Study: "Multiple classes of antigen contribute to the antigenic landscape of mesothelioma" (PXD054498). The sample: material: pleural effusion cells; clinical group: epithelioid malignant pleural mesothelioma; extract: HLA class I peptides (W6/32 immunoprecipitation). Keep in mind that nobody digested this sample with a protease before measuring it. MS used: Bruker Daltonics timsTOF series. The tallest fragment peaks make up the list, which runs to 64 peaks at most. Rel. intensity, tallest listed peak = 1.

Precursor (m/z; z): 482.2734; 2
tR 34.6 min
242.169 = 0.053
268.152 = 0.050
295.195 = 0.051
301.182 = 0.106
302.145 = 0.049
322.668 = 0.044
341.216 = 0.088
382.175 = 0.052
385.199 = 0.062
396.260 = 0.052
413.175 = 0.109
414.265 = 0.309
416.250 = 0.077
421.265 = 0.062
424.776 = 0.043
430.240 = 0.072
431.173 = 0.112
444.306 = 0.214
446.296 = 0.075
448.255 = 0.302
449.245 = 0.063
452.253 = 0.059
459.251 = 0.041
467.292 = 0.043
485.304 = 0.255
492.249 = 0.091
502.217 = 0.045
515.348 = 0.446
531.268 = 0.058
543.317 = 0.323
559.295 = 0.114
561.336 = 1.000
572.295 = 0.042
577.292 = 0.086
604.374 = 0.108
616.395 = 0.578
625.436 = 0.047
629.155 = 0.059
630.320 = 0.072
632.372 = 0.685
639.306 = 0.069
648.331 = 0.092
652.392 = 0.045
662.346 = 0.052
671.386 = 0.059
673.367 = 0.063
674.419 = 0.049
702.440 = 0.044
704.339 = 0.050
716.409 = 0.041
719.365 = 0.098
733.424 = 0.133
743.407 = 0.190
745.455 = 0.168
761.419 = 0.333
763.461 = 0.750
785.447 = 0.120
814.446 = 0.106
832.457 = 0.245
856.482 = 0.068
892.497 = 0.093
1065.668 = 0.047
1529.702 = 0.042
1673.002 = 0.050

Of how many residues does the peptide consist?
The peptide has 9 residues.

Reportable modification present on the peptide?
No reportable modification.

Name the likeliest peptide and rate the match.
AEFTAKIAL (confidence 99%)

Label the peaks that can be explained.
301.182: internal TAK; 414.265: internal TAKI; 431.173: b4-H2O; 444.306: y4; 448.255: internal FTAK; 502.217: b5-H2O; 515.348: y5; 616.395: y6; 630.320: b6-H2O; 648.331: b6; 733.424: a7; 743.407: b7-H2O; 745.455: y7-H2O; 761.419: b7; 763.461: y7; 814.446: b8-H2O; 832.457: b8; 892.497: y8

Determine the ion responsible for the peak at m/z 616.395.
That's y6 at m/z 616.395, in other words the last 6 residues (TAKIAL), charge 1+.

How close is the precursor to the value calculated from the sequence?
Referenced to the computed m/z of 482.2791, the error is -11.9 ppm.

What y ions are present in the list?
y4, y5, y6, y7 and y8.

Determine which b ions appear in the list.
b6, b7 and b8.